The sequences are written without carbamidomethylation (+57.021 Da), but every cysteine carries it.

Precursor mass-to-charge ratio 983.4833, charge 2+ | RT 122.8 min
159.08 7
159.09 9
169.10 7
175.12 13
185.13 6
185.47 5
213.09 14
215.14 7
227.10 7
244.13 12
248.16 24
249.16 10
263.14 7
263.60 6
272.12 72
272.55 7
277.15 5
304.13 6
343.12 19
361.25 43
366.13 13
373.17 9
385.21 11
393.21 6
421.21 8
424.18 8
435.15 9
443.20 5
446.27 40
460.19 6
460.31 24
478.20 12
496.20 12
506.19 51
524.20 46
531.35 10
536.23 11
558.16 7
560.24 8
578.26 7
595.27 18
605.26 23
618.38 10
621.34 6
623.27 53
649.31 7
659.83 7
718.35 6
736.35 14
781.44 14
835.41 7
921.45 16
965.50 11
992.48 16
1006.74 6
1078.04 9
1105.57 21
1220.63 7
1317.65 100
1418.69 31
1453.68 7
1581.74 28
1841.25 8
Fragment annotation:
y1 +R 175.12
y4 +GIT 446.27
y8 921.45
y9 +A 992.48
y10 +L 1105.57
y12 +PD 1317.65
y13 +T 1418.69
y14 +Y 1581.74
b3 +N(+0.98)GV 272.12
b4 +I 385.21
b6 +YT 649.31
a3 244.13
Putative peptide: N(+0.98)GVIYTPDLASCLDGITR, 95%
Mods: deamidation on N1
Calculated mass: 1964.9513 Da
Precursor error: +0.4 ppm
Explained intensity: 36%
Cleavages seen: 9 of 17
From protein: Branched-chain-amino-acid aminotransferase (ilvE, Q1LR47)
Position in protein: 205-222

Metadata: Sample organism: Cupriavidus metallidurans CH34. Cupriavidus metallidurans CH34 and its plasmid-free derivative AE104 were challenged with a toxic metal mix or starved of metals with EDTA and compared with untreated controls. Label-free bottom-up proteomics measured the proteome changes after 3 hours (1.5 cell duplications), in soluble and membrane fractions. Ultrasonication, ultracentrifugation into soluble and membrane fractions, SP3 digestion with trypsin/Lys-C, C18 cleanup; 180 min nanoLC gradient, Orbitrap Exploris 480 with FAIMS, label-free. Sample conditions: medium: Tris-buffered mineral salt medium with sodium gluconate. Protease: trypsin. Note that the data were acquired on Orbitrap Exploris 480 with HCD fragmentation.